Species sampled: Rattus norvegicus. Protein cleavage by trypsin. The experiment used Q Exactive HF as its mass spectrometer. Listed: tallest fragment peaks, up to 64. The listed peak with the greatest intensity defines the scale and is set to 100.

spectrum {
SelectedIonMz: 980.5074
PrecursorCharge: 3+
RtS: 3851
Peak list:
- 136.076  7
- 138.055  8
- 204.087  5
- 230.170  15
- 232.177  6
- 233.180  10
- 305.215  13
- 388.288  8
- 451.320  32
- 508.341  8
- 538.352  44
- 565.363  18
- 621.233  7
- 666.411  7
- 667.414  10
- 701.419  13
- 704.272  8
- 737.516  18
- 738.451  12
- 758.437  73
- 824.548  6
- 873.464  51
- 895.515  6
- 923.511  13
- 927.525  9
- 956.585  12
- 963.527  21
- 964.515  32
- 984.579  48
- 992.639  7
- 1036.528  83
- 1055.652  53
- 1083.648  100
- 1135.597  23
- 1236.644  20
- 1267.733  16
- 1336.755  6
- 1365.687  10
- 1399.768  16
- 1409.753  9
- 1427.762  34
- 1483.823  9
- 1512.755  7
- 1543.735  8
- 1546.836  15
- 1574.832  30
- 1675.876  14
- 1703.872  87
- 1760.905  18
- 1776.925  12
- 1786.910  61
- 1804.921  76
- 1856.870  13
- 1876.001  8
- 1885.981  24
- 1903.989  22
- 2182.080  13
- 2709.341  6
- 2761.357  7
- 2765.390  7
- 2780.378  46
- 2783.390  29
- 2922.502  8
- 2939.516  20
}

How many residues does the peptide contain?
17 residues in total.

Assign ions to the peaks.
136.076 imm. Y
305.215 intact tag
451.320 y_1
538.352 y_2
621.233 int PSC(+57.02)FE
701.419 y_3
737.516 b_1
758.437 y_4
824.548 b_2
873.464 y_5
956.585 a_3
984.579 b_3
1036.528 y_6
1055.652 a_4
1083.648 b_4
1135.597 y_7
1236.644 y_8
1267.733 b_6
1365.687 y_9
1399.768 a_7
1409.753 b_7-H2O
1427.762 b_7
1512.755 y_10
1546.836 a_8
1574.832 b_8
1675.876 a_9
1703.872 b_9
1776.925 a_10
1786.910 b_10-H2O
1804.921 b_10
1856.870 y_13
1876.001 a_11
1885.981 b_11-H2O
1903.989 b_11
2182.080 b_13
2939.516 prec

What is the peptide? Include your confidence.
1. (+304.21)-K(+304.21)SC(+57.02)VPSC(+57.02)FETVYDGYSK(+304.21) - very strong, 99%

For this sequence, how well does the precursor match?
The expected m/z is 980.5082, making the error -0.8 ppm.